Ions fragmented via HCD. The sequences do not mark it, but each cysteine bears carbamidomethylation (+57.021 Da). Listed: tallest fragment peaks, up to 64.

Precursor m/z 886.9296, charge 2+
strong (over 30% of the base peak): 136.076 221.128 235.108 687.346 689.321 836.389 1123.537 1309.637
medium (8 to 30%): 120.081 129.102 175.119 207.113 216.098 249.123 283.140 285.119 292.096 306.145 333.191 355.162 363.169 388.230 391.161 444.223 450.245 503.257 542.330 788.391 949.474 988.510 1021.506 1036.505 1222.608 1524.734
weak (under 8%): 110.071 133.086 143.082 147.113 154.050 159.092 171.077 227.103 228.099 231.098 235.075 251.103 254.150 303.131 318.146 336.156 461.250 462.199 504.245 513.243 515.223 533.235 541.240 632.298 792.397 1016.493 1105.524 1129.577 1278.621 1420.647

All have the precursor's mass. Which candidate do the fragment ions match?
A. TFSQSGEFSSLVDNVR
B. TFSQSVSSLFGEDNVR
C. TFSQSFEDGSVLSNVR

The answer is B.

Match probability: 99%
Matched peaks:
* 175.119 = y1
* 388.230 = y3
* 503.257 = y4
* 632.298 = y5
* 689.321 = y6
* 836.389 = y7
* 949.474 = y8
* 1036.505 = y9
* 1123.537 = y10
* 1222.608 = y11
* 1309.637 = y12
* 1524.734 = y14
* 249.123 = b2
* 336.156 = b3
* 1105.524 = y10-H2O
* 318.146 = b3-H2O
* 533.235 = b5-H2O
* 221.128 = a2
* 207.113 = internal-FS-CO
* 216.098 = internal-SQ
* 235.108 = internal-FS
* 285.119 = internal-SQS-H2O
* 303.131 = internal-SQS
* 120.081 = imm. F